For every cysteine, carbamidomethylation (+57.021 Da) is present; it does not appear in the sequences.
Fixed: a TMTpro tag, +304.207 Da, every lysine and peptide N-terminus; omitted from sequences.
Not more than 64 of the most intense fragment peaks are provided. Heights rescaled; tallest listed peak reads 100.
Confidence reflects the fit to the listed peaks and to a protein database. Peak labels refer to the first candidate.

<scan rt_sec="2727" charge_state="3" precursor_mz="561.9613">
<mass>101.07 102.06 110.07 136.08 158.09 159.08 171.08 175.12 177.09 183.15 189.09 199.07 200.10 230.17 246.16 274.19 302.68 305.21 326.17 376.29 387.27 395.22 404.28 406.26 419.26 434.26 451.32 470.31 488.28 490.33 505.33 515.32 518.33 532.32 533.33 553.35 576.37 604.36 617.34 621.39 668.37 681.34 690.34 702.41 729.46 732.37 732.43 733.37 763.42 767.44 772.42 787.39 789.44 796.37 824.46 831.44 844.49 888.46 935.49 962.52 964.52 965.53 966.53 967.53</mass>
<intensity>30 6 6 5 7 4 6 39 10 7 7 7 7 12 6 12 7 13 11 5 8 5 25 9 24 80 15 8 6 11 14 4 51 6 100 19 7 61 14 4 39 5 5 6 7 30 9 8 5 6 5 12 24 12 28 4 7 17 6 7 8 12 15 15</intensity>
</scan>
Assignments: y1 +R at 175.12 | y2 +V at 274.19 | y3 +I at 387.27 | y5 +M[+15.9949]M[+15.9949] at 681.34 | y6 +D at 796.37 | b1 +E at 434.26 | b2 +V at 533.33 | b3 +A at 604.36 | b5 +QG at 789.44 | y1-NH3 at 158.09 | y4-CH4SO at 470.31 | y5-CH4SO at 617.34 | y6-CH4SO at 732.37 | y7-CH4SO at 831.44 | y8-CH4SO at 888.46 | b2-H2O at 515.32 | a1 at 406.26 | a2 at 505.33 | a3 at 576.37 | internal-AQ at 200.10 | imm Q at 101.07 | imm E at 102.06 | cleaved tag at 305.21
Putative peptide: EVAQGVDM[+15.9949]M[+15.9949]IVR
Conf.: 99%
Not ruled out: nothing close
Molecular formula: C64[13C]7H123N17[15N]2O23S2 | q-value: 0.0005 | Measured neutral mass: 1682.862 Da | Stretches of unproven order: Q4-G5

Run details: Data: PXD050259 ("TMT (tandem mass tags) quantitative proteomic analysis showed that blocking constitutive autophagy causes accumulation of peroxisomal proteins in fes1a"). Material from Arabidopsis thaliana was analysed. The sample: material: seedlings; medium: MS solid medium. Protease used: trypsin. Fragmentation by HCD; spectra measured on Q Exactive HF.